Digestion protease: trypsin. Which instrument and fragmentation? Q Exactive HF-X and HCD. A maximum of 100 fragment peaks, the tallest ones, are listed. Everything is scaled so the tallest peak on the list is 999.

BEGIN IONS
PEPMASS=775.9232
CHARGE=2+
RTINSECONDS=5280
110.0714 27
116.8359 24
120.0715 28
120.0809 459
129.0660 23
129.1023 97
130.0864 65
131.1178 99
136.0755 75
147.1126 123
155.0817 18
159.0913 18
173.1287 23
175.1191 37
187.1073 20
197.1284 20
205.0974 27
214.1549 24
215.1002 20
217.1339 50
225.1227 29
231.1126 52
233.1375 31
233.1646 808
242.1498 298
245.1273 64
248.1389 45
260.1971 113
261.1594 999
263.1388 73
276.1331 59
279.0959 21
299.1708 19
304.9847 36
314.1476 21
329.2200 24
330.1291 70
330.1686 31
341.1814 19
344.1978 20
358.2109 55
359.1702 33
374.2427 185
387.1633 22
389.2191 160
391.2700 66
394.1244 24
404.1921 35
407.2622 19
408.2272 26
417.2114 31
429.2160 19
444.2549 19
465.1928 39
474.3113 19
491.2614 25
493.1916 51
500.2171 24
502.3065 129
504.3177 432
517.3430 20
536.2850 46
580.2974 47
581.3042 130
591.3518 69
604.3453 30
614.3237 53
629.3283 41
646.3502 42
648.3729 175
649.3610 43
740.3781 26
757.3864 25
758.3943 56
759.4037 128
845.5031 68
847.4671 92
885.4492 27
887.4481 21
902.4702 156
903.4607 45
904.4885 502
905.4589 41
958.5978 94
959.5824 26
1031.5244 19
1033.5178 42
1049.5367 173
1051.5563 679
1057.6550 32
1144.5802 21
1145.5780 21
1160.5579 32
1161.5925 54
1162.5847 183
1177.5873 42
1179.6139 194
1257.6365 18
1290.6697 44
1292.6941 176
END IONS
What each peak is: no assignments
Peptide: unknown